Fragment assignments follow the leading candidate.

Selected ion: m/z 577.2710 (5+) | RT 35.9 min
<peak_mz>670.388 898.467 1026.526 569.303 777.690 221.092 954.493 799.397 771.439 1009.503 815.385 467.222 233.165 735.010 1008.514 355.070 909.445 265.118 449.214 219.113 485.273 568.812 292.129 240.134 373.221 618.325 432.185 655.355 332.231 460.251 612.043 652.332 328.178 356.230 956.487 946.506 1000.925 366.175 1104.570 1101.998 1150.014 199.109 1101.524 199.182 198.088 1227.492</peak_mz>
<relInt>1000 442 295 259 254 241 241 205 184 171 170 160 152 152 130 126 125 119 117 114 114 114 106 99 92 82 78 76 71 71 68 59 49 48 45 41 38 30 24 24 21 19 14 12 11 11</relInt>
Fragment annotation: 332.231 [y3 +GKK], 655.355 [y6 +HAD], 328.178 [y6 2+], 946.506 [y8 +YK], 1104.570 [y10 +SA], 1101.524 [y18 2+], 777.690 [y19 3+ +E], 815.385 [y20 3+ +I], 221.092 [b2 +GY], 292.129 [b3 +A]
Call: GYAFIEYEHERDMHSAYKHADGKK (strong, 90%)
Mods: none | Elemental formula: C128H184N36O39S | Cleavages seen: 9 of 23 | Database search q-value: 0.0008 | Protein match: U1 small nuclear ribonucleoprotein 70 kDa (Snrnp70, Q62376) | Position in protein: 145-168 | Precursor neutral mass: 2881.319 Da | Order not fixed by the main ion series: G1-Y2, Y7-H14, S15-A16, Y17-K18, H19-D21, G22-K24
Likely interfering peptide: KQVFDQYVK (2+, m/z 577.81): 356.230 [b3], 618.325 [b5], 652.332 [y5], 799.397 [y6], 898.467 [y7], 909.445 [b7], 1008.514 [b8], 1026.526 [y8]

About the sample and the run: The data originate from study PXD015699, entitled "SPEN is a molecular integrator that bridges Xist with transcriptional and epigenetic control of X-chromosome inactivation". The origin of the sample is Mus musculus. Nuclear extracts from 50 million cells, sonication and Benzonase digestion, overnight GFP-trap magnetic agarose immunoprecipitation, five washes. Sample conditions: material: nuclear extract; extract: GFP-trap immunoprecipitate. Peptides were generated by digestion with trypsin. The peptide ions were fragmented by HCD; the mass spectrometer was Q Exactive HF-X.